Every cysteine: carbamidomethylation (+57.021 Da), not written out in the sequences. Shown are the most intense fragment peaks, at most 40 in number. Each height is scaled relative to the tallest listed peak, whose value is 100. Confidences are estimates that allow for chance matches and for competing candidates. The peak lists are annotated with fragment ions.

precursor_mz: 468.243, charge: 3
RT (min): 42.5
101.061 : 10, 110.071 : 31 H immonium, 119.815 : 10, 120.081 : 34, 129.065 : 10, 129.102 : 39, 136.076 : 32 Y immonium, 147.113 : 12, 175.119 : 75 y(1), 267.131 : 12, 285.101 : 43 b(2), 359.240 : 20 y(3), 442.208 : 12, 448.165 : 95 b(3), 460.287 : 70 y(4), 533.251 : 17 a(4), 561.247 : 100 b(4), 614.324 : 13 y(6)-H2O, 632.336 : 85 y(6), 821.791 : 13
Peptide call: M(ox)HYIPLGDTALR [99%]
PTMs: oxidation on M1
Theoretical neutral mass: 1401.7075 Da
Measured neutral mass: 1401.707 Da

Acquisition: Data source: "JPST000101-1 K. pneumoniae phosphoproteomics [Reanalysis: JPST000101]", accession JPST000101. The sample originates from Klebsiella pneumoniae. Conditions of this sample: extract: phosphopeptide enrichment. The protease used was trypsin. The peptides were measured on TripleTOF 5600.